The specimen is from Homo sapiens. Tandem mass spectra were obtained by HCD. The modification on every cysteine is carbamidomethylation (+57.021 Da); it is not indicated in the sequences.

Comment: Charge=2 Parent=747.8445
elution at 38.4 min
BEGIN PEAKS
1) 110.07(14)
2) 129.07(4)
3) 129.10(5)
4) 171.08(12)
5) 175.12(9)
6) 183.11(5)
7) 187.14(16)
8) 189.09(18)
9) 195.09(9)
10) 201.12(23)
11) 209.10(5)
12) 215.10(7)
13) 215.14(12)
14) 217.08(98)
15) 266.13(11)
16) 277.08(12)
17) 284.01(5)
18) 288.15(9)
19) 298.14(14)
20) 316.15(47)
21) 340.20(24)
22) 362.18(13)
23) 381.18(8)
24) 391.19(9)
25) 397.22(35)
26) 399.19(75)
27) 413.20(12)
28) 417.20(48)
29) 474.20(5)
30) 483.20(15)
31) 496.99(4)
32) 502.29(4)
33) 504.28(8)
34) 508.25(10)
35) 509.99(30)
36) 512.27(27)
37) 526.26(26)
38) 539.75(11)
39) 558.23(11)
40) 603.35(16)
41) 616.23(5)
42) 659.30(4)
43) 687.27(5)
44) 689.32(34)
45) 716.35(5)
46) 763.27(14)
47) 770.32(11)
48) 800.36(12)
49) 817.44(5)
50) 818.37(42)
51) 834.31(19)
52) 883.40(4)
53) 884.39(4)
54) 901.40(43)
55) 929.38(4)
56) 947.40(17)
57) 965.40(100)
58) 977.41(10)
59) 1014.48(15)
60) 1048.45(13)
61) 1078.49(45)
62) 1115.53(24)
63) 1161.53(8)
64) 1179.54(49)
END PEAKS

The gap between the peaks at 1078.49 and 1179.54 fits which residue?
Subtraction gives 101.05, which matches the residue mass of threonine (T) (101.05).

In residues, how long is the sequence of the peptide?
Peptide length = 13 residues.

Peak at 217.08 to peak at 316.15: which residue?
Between the peaks lies a gap of 99.07, matching valine (V), for which the residue mass is 99.07.

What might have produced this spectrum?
{"TDVTIM[Oxidation]EYEGHAL": "99%"}

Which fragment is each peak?
340.20 y3+, 397.22 y4+, 526.26 y5+, 689.32 y6+, 818.37 y7+, 965.40 y8+, 483.20 y8++, 1078.49 y9+, 539.75 y9++, 1179.54 y10+, 217.08 b2+, 316.15 b3+, 417.20 b4+, 508.25 y5-H2O+, 800.36 y7-H2O+, 901.40 y8-CH4SO+, 947.40 y8-H2O+, 474.20 y8-H2O++, 1014.48 y9-CH4SO+, 1115.53 y10-CH4SO+, 1161.53 y10-H2O+, 298.14 b3-H2O+, 399.19 b4-H2O+, 512.27 b5-H2O+, 189.09 a2+, 288.15 a3+, 183.11 int. VT-H2O, 187.14 int. TI-CO, 195.09 int. GH, 201.12 int. VT, 209.10 int. HA, 215.10 int. DV, 215.14 int. TI, 266.13 int. GHA, 277.08 int. M[Oxidation]E, 110.07 Imm-H

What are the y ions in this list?
y3, y4, y5, y6, y7, y8, y9 and y10.

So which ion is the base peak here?
You are looking at y8+ at m/z 965.40, which corresponds to the last 8 residues (MEYEGHAL), charge 1+.